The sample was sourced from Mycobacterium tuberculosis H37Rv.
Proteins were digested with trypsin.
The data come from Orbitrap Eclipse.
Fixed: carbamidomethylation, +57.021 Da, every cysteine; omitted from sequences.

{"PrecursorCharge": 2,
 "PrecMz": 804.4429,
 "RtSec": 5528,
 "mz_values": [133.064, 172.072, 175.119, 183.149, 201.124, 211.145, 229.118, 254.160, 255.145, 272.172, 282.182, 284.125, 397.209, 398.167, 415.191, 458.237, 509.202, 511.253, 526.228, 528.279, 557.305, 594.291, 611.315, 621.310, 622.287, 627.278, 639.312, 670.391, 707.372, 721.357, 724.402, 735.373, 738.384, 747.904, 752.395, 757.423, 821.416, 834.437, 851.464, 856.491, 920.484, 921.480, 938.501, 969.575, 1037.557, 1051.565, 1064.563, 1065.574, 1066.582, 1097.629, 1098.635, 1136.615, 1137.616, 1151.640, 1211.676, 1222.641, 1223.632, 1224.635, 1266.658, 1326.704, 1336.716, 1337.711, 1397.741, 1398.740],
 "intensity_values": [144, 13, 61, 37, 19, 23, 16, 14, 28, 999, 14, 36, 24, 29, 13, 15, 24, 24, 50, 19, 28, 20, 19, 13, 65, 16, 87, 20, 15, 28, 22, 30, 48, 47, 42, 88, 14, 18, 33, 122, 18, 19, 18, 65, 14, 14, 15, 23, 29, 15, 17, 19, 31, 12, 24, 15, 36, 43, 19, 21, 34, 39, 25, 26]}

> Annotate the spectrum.
y1 175.119
y2 272.172
y4 458.237
y5 557.305
y6 670.391
y7 757.423
y8 856.491
y9 969.575
y10 1097.629
y11 1211.676
y12 1326.704
y13 1397.741
y14 2+ 747.904
b2 211.145
b3 282.182
b4 397.209
b5 511.253
b6 639.312
b7 752.395
b8 851.464
b9 938.501
b13 1336.716
y2-H2O 254.160
y2-NH3 255.145
b6-NH3 622.287
b7-NH3 735.373
b8-NH3 834.437
b9-H2O 920.484
a2 183.149
a6 611.315
a7 724.402
int(SL) 201.124
int(PAD) 284.125
int(PADN) 398.167
int(PADNQ) 526.228
b9-H2O isotope 921.480
y10 isotope 1098.635
b13 isotope 1337.711
y13 isotope 1398.740

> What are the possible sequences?
LPADNQIVSLVADPR (prob. 99%)